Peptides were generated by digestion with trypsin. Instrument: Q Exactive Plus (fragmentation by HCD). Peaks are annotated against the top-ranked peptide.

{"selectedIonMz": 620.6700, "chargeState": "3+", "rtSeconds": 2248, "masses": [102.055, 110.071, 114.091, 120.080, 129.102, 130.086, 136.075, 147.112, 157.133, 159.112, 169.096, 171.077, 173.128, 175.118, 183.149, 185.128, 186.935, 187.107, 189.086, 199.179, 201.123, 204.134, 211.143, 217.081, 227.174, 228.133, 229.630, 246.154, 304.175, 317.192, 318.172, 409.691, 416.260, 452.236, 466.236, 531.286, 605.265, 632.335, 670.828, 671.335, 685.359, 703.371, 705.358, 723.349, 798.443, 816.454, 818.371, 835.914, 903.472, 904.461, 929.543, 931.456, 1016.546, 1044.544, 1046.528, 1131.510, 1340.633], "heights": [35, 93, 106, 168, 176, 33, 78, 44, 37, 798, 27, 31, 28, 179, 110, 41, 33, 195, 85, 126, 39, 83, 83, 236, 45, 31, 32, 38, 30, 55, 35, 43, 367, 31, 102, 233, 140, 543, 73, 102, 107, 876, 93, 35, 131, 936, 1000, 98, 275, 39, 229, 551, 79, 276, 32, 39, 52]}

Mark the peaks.
175.118 y1
246.154 y2
317.192 y3
416.260 y4
531.286 y5
632.335 y6
703.371 y7
816.454 y8
929.543 y9
304.175 b2
605.265 b5
818.371 b7
409.691 b7 2+
931.456 b8
466.236 b8 2+
1044.544 b9
685.359 y7-H2O
798.443 y8-H2O
1016.546 a9
157.133 LA-CO internal
185.128 LA internal
189.086 TD-CO internal
199.179 IL-CO internal
217.081 TD internal
227.174 IL internal
228.133 NI internal
102.055 Imm-E
120.080 Imm-F

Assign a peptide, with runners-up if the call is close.
FREGDVNILLATDVAAR, probability 99%

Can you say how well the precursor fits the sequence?
-1.0 ppm, based on a calculated m/z of 620.6706.

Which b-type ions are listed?
b2, b5, b7, b8 and b9.